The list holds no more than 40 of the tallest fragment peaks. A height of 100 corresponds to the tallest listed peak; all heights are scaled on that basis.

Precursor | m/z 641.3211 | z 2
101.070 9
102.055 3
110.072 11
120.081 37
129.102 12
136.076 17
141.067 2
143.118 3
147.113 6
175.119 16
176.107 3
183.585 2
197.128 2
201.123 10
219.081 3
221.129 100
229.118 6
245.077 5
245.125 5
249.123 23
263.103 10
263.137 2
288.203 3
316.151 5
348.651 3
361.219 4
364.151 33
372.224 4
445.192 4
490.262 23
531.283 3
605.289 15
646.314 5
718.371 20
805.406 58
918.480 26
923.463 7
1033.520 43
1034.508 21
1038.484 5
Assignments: y1 (175.12) | y3 (361.22) | y4 (490.26) | y5 (605.29) | y6 (718.37) | y7 (805.41) | y8 (918.48) | y9 (1033.52) | b2 (249.12) | b3 (364.15) | y2-NH3 (245.13) | a2 (221.13) | int. IS (201.12) | int. DI (229.12) | int. DE (245.08) | int. FD (263.10) | int. DIS (316.15) | int. SIDE (445.19) | imm E (102.06) | imm F (120.08)
Call: TFDISIDEVSR (99%)
Calculated mass: 1280.6248 Da; Bond coverage: 8 of 10

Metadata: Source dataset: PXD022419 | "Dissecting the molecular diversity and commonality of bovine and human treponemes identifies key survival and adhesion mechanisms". The sample: organism: Treponema pedis; material: cell pellet. The digesting enzyme was trypsin. These spectra were measured on Q Exactive.